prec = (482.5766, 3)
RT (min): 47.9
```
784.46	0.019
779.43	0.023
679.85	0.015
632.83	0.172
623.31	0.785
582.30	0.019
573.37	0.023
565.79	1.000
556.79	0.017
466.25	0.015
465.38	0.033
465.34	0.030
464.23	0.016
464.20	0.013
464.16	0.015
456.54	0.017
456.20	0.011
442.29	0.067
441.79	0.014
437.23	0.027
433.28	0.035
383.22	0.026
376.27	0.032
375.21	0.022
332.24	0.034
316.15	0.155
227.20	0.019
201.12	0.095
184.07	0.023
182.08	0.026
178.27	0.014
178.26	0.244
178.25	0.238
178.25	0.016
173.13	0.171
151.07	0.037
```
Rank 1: SLDPRFRQYTY
Confidence: very high, 99%
Theoretical neutral mass: 1444.7099 Da
Precursor error: -1.3 ppm
Intensity explained: 70%
Bond coverage: 5 of 10
Protein's organism: Homo sapiens
Neutral mass: 1444.708 Da
Residues whose order the peaks leave open: P4-Y9
Fragment annotation: y8^2 = 565.79 | y9^2 = 623.31 | b10^2 = 632.83 | a2 = 173.13 | b3 = 316.15 | b2 = 201.12 | y1 = 182.08 | b9^2 = 582.30 | y8-H2O^2 = 556.79 | y10^2 = 679.85

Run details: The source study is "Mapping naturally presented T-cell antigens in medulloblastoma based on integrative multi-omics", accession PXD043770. The sample was sourced from Homo sapiens. The sample: material: brain tumor tissue; clinical group: medulloblastoma; extract: HLA class I immunoprecipitation (W6/32). Keep in mind that nobody digested this sample with a protease before measuring it. Acquisition: CID on Orbitrap Fusion Lumos.